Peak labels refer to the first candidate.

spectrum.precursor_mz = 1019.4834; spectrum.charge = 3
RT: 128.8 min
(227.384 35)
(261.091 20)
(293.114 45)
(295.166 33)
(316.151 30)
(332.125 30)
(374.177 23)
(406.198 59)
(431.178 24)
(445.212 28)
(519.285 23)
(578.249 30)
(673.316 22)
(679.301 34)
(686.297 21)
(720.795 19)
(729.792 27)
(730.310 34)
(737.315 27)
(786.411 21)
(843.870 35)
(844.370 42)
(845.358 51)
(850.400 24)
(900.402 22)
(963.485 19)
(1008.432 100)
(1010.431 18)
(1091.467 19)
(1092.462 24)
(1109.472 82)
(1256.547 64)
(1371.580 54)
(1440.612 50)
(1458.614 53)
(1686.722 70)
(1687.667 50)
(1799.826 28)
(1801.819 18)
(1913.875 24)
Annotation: 295.166 is y2 +LY, 845.358 is b7, 1008.432 is b8 +Y, 1109.472 is b9 +T, 1256.547 is b10 +F, 1371.580 is b11 +D, 686.297 is b11²⁺, 1458.614 is b12 +S, 729.792 is b12²⁺, 1686.722 is b14 +ID, 843.870 is b14²⁺, 1799.826 is b15 +L, 900.402 is b15²⁺, 519.285 is y4-H2O, 1091.467 is b9-H2O, 1092.462 is b9-NH3, 1440.612 is b12-H2O, 720.795 is b12-H2O²⁺, 316.151 is a3, 261.091 is internal ME, 293.114 is internal YE, 374.177 is internal MEI, 406.198 is internal EIY, 431.178 is internal DSID, 445.212 is internal IAME, 844.370 is b14²⁺ iso1
Sequence: DVEDRETYTFDSIDLIAMEIYELLY (very likely, 90%)
Modifications: none; Error: +0.8 ppm; Intensity explained: 73%; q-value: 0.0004; Organism: Streptococcus pneumoniae; Precursor neutral mass: 3055.428 Da; Order not shown by the fragments: D1-T7, I13-D14, I16-L23, L24-Y25

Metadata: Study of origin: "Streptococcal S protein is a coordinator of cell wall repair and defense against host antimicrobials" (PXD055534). Sample species: Streptococcus pneumoniae D39. The sample: strain: D39; material: cell lysate; medium: C+Y medium; time: exponential phase (OD600 0.2); extract: GFP-Trap pull-down. Proteolysis: trypsin. The experiment used Orbitrap Exploris 480 as its mass spectrometer.